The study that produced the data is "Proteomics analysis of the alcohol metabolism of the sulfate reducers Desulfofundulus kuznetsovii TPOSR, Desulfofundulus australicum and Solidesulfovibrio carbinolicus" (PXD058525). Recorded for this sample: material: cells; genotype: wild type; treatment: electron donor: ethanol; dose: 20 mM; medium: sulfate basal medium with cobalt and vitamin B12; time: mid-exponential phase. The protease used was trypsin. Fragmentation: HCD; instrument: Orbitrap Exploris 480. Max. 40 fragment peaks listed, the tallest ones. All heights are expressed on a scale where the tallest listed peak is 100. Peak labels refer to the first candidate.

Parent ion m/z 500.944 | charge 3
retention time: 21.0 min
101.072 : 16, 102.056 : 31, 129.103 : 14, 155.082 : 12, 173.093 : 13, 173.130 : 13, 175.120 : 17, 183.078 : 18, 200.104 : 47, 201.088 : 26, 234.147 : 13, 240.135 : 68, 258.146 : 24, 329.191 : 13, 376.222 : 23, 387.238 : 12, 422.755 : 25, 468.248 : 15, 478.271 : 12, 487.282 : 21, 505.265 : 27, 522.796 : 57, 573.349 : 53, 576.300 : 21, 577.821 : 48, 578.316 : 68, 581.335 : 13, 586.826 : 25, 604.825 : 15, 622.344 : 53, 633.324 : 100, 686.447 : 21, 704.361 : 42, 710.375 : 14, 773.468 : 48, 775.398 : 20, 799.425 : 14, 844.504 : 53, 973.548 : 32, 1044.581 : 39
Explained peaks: y1 +R = 175.120, y5 = 573.349, y7 +SL = 773.468, y7++ = 387.238, y8 +A = 844.504, y8++ = 422.755, y9 +E = 973.548, y9++ = 487.282, y10 +A = 1044.581, y10++ = 522.796, y11++ +Q = 586.826, y12++ +A = 622.344, b3 +GSL = 258.146, y9-H2O++ = 478.271, y11-H2O++ = 577.821, y11-NH3++ = 578.316, b3-H2O = 240.135, internal AE-CO = 173.093, internal AE-H2O = 183.078, internal AQ = 200.104, internal AE = 201.088, Imm-Q = 101.072, Imm-E = 102.056
First choice: GSLAQAEASLAQAKR
Assignment confidence: very strong
Modified residues: none
Molecular formula: C62H109N21O22
Matched intensity: 68%
Bond coverage: 8 of 14
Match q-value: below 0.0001
Protein: Efflux transporter periplasmic adaptor subunit (C3Y92_13035, A0A4P6I2N6)
Position in protein: 117-131
Observed mass: 1499.810 Da
Residues whose order the peaks leave open: G1-L3, S9-L10, A11-K14
Probable co-eluting peptide: EKDLLEAAGAEAASK [z=3] - y2 = 234.147, y4 = 376.222, y5 = 505.265, y6 = 576.300, y7 = 633.324, y8 = 704.361, y9 = 775.398, b7 = 799.425